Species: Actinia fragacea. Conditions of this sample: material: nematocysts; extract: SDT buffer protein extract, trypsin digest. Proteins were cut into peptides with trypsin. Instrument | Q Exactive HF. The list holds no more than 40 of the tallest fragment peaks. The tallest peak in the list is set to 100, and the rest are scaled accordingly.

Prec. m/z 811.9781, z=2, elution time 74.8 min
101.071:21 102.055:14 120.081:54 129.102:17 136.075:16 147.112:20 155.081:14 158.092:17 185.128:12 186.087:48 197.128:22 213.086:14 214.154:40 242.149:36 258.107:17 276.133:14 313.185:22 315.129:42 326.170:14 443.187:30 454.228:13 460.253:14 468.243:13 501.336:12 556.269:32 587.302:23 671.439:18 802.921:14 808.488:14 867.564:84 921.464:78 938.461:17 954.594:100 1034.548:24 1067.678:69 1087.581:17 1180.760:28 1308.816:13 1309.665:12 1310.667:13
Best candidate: NAEQLLSPVGLQLLK (prob. 99%)
Protein: UDP-glucose:glycoprotein glucosyltransferase 1-like (LOC116286819, A0A6P8H9U8)
Precursor neutral mass: 1621.942 Da
Peak identities: 147.11: y1, 501.34: y4, 671.44: y6, 867.56: y8, 954.59: y9, 1067.68: y10, 1180.76: y11, 1308.82: y12, 186.09: b2, 315.13: b3, 443.19: b4, 556.27: b5, 129.10: y1-H2O, 158.09: a2, 197.13: internal PV, 214.15: internal QL-CO, 242.15: internal QL, 258.11: internal EQ, 101.07: Imm-Q, 102.06: Imm-E